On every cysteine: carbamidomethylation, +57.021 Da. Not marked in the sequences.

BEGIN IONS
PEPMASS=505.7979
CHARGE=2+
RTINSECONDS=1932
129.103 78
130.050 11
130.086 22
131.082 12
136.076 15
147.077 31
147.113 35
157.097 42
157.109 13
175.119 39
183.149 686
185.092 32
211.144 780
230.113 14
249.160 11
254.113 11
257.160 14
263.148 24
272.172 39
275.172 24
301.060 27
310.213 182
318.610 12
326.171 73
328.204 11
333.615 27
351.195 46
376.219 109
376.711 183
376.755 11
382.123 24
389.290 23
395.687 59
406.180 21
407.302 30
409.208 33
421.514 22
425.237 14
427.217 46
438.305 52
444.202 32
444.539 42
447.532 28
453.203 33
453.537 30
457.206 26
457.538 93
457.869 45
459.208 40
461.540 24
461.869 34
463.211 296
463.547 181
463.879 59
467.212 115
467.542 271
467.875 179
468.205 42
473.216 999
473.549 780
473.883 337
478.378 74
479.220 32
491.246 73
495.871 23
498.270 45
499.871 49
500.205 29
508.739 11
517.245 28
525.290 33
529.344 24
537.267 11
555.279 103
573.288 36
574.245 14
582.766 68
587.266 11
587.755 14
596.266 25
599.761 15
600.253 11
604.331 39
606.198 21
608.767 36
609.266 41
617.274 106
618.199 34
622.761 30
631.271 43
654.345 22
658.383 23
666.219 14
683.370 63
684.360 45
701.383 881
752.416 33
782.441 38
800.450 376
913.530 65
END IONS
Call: PIVPLDTQK
Estimated probability: 99%
Precursor error: +0.4 ppm
Share of listed intensity explained: 41%
From protein: M-phase inducer phosphatase 3 (CDC25C, P30307)
Protein positions: 361-369
Order not shown by the fragments: none
Peaks accounted for: 701.383 y6, 211.144 b2, 183.149 a2, 800.450 y7, 310.213 b3, 376.219 y3, 555.279 internal PLDTQ, 129.103 y1-H2O, 491.246 y4, 326.171 internal PLD, 913.530 y8, 683.370 y6-H2O, 351.195 y6^2+, 427.217 internal PLDT, 684.360 y6-NH3, 604.331 y5, 782.441 y7-H2O, 147.113 y1, 275.172 y2, 130.086 y1-NH3, 257.160 y2-H2O, 425.237 internal VPLD

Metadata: Sampled organism(s): Homo sapiens. The digest was prepared with trypsin. Peptide fragmentation: HCD.